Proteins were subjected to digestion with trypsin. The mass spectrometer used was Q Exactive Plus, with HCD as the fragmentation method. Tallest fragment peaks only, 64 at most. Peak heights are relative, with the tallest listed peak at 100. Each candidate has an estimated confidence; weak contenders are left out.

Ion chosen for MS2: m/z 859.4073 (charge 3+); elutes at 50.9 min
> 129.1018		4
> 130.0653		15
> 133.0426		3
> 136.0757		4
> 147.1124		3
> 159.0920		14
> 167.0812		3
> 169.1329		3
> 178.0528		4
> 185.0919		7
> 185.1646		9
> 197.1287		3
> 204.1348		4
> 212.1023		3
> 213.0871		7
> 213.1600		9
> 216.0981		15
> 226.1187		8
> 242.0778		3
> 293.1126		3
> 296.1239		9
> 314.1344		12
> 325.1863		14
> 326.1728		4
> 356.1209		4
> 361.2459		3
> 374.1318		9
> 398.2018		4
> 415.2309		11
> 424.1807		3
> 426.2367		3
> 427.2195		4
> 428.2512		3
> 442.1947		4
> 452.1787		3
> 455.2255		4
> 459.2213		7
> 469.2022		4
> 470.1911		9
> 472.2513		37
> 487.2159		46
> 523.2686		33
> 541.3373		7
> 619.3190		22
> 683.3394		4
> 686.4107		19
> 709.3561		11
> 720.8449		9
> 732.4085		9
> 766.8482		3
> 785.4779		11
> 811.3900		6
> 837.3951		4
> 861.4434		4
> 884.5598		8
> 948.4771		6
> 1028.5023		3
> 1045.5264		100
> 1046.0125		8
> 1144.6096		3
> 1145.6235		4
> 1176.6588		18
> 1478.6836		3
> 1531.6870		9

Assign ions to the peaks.
y(1) +K 147.1124; y(2) +G 204.1348; y(4) +PN 415.2309; y(5) +G 472.2513; y(6) +F 619.3190; y(7) +L 732.4085; y(8) +E 861.4434; y(9) +S 948.4771; y(10) +P 1045.5264; y(10)^2+ 523.2686; y(11) +V 1144.6096; y(14) +SSC(+57.02) 1478.6836; b(4) 374.1318; b(5) +L 487.2159; b(7) +PV 683.3394; b(8) +Q 811.3900; b(14) 1531.6870; y(1)-H2O 129.1018; y(4)-NH3 398.2018; y(5)-NH3 455.2255; y(10)-NH3 1028.5023; b(3)-H2O 242.0778; b(4)-H2O 356.1209; b(5)-H2O 469.2022; b(5)-NH3 470.1911; a(5) 459.2213; int. PS-H2O 167.0812; int. PV-CO 169.1329; int. PS 185.0919; int. PV 197.1287; int. PN 212.1023; int. PSE-H2O 296.1239; int. PSE 314.1344; int. NLP 325.1863; int. PVQT 426.2367; int. PSEL 427.2195; C(cam) immonium 133.0426; W immonium 159.0920

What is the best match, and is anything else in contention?
* DGSNLPVQTWSSC(+57.02)VPSELFGPNGK (0.99)

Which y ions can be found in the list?
y1, y2, y4, y5, y6, y7, y8, y9, y10, y11 and y14.

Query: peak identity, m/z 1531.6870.
The identity of the m/z 1531.6870 peak is b(14): the first 14 residues (DGSNLPVQTWSSCV), charge 1+.